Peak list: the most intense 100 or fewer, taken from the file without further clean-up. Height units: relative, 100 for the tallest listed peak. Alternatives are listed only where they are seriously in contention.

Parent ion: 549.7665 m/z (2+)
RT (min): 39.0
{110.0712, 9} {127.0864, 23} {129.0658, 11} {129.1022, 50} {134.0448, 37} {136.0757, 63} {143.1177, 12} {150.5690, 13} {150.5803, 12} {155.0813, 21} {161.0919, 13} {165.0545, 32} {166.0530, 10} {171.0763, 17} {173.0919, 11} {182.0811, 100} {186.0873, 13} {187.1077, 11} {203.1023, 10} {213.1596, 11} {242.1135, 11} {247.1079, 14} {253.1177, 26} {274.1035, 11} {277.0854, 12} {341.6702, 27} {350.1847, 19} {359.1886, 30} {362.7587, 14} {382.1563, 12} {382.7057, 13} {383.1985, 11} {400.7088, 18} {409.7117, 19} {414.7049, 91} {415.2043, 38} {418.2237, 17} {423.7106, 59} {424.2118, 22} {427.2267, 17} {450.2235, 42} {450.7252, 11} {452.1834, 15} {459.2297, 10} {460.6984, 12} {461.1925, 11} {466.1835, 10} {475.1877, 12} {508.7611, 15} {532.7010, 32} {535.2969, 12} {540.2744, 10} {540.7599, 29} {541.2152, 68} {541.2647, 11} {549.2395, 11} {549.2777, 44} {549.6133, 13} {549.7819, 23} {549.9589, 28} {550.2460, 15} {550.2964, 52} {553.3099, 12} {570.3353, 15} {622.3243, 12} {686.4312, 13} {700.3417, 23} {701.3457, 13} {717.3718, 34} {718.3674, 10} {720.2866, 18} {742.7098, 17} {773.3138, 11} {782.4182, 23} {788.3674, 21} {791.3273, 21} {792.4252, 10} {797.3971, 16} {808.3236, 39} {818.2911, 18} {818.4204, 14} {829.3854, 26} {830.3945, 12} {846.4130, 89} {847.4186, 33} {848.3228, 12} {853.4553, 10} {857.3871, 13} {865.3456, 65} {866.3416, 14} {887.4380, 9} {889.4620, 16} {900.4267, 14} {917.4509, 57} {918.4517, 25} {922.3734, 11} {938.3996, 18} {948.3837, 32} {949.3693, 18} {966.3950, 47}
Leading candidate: QLRATM(+15.99)EAY
Chance of being right: 99%
Chemical formula: C46H75N13O16S
Calculated monoisotopic mass: 1097.5175 Da
Share of listed intensity explained: 42%
Bonds covered: 5 of 8
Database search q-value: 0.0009
Taxon: Homo sapiens
Measured neutral mass: 1097.518 Da
Order not shown by the fragments: Q1-L2, R3-T5
Peak labels:
136.0757 imm Y
182.0811 y_1
253.1177 y_2
350.1847 b_6-18^2
359.1886 b_6^2
382.1563 y_3
414.7049 b_7-18^2
415.2043 b_7-18^2 13C
423.7106 b_7^2
424.2118 b_7^2 13C
450.2235 b_8-18^2
450.7252 b_8-18^2 13C
459.2297 b_8^2
540.7599 precursor-18^2
541.2647 precursor-18^2 13C
553.3099 b_5-17
570.3353 b_5
700.3417 b_6-17
701.3457 b_6-17 13C
717.3718 b_6
782.4182 b_7-64
818.4204 a_7
829.3854 b_7-17
830.3945 b_7-17 13C
846.4130 b_7
847.4186 b_7 13C
853.4553 b_8-64
857.3871 y_7
900.4267 b_8-17
917.4509 b_8
918.4517 b_8 13C

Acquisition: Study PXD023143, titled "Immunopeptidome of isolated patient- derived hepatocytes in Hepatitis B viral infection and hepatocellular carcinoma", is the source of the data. The origin of the sample is Homo sapiens. Experimental condition: extract: HLA-I bound peptides (immunoprecipitation). Peptides analyzed as is, no protease digest. Instrument and fragmentation method: Orbitrap Fusion Lumos, HCD.